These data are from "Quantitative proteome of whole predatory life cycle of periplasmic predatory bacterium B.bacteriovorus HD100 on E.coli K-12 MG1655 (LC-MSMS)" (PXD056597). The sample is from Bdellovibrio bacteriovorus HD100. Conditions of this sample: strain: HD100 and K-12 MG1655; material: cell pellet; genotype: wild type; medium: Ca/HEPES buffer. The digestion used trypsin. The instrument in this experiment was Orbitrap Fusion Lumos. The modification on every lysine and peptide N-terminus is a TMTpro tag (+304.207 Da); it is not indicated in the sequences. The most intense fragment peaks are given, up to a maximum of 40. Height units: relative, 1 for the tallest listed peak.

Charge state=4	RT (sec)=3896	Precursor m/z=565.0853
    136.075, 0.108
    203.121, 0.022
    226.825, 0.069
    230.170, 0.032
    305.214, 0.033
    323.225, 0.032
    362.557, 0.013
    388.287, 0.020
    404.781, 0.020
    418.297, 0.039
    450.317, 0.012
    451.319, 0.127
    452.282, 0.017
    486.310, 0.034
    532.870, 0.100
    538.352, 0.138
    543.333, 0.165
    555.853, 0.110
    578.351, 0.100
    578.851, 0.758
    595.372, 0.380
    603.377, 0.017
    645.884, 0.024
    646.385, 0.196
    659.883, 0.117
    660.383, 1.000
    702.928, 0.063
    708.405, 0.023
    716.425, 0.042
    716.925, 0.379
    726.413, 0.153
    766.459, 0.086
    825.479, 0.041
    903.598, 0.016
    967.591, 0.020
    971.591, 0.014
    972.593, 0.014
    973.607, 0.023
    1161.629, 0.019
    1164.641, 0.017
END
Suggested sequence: KAYGGAYIVMGSK
Est. probability: 99%
Alternatives: n/a
Mods: only the fixed ones; Chemical formula: C85[13C]21H172N18[15N]6O26S; Calculated monoisotopic mass: 2256.3122 Da; Error: -0.0 ppm; Bonds covered: 10 of 12; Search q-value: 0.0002; Protein: Propionyl-CoA carboxylase beta chain (pccB, Q6MGR4); Residues whose order the peaks leave open: K1-A2
Identified fragments: 660.383: b_7++ | 578.851: b_6++ | 595.372: y_3 | 716.925: b_8++ | 543.333: b_5++ | 726.413: y_4 | 538.352: y_2 | 451.319: y_1 | 136.075: immonium Y | 578.351: y_3-NH3 | 766.459: b_9++ | 825.479: y_5 | 486.310: b_3++ | 305.214: intact tag | 708.405: y_4-H2O | 404.781: b_2++